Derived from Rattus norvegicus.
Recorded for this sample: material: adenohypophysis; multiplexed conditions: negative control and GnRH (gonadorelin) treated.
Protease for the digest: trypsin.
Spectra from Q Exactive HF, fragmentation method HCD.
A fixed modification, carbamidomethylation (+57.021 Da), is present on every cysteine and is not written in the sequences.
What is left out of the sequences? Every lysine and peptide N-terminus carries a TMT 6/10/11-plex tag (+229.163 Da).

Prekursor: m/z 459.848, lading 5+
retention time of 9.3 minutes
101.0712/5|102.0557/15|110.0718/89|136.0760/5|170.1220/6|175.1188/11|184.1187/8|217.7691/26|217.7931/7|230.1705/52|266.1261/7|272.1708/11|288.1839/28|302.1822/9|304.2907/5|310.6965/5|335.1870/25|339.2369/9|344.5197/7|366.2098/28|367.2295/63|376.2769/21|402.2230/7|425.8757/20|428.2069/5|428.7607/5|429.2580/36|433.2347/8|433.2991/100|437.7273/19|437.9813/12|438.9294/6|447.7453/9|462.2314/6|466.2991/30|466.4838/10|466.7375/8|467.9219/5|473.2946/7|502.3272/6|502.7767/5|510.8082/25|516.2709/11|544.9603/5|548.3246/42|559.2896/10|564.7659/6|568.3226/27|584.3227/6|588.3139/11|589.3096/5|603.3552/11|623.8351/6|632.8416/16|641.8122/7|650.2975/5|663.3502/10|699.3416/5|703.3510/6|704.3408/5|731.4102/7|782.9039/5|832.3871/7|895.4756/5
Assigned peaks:
376.2769 → y1
433.2991 → y2
548.3246 → y3
663.3502 → y4
510.8082 → y5^2
568.3226 → y6^2
632.8416 → y7^2
467.9219 → y8^3
782.9039 → y9^2
367.2295 → b1
184.1187 → b1^2
466.2991 → b2
603.3552 → b3
302.1822 → b3^2
731.4102 → b4
366.2098 → b4^2
447.7453 → b5^2
516.2709 → b6^2
344.5197 → b6^3
425.8757 → b8^3
544.9603 → b9^3
623.8351 → y7-H2O^2
339.2369 → a1
266.1261 → internal-HQ
473.2946 → internal-DK
703.3510 → internal-DKDN[Deamidated]
101.0712 → Q immonium
102.0557 → E immonium
110.0718 → H immonium
136.0760 → Y immonium
230.1705 → whole tag
First choice: HVHQYHEDKDN[Deamidated]GK [0.99]
PTMs: deamidation on N11 | Formula: C92[13C]12H158N25[15N]3O30 | Theoretical neutral mass: 2294.2012 Da | Matched intensity: 67% | Backbone bonds with an ion: 12 of 12 | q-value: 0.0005 | Protein match: Endoplasmic reticulum lectin (Erlec1, A6JQD3) | Taxon: Rattus norvegicus